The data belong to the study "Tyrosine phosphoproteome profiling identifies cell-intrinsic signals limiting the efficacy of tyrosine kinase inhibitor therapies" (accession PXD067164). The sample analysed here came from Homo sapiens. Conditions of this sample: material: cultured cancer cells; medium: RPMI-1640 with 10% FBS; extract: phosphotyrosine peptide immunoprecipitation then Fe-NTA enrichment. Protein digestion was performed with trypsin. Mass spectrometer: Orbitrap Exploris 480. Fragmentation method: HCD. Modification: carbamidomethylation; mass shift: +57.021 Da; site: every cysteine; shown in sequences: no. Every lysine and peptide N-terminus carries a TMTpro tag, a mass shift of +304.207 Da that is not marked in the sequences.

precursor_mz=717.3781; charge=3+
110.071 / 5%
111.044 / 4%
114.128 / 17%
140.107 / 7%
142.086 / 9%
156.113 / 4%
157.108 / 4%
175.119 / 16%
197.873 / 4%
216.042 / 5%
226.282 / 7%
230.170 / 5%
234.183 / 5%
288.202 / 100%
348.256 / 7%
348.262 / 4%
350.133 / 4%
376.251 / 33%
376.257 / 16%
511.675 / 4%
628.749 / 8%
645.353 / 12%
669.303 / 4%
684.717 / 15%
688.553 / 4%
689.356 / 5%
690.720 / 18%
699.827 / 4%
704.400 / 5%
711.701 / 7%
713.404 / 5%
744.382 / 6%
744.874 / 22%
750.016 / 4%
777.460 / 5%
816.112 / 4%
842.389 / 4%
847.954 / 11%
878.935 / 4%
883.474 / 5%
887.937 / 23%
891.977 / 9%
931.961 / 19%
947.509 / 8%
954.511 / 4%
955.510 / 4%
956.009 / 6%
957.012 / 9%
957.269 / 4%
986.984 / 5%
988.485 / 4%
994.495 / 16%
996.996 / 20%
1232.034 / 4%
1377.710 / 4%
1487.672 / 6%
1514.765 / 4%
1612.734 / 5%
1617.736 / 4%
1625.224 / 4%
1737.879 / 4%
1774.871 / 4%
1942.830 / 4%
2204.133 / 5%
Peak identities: 175.119 -> y1 +R | 288.202 -> y2 +L | 1377.710 -> y8 | 689.356 -> y8^2 | 1774.871 -> y12 | 887.937 -> y12^2 | 376.251 -> b1 +A | 645.353 -> b4 +PGD | 931.961 -> b11^2 | 157.108 -> y1-18 | 744.382 -> y9-18^2 | 744.874 -> y9-17^2 | 878.935 -> y12-18^2 | 348.256 -> a1 | 684.717 -> parent-98^3 | 711.701 -> parent-17^3 | 216.042 -> immonium Y(ph)
Likeliest peptide: APGDQGEKY(ph)IDLR
Posterior probability: 90%
Mods: phosphorylation on Y9; Intensity explained: 48%; Backbone bonds with an ion: 5 of 12; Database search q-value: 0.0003; From protein: Cell surface glycoprotein MUC18 (MCAM, P43121); Location: 633-645; Species: Homo sapiens; Measured neutral mass: 2149.112 Da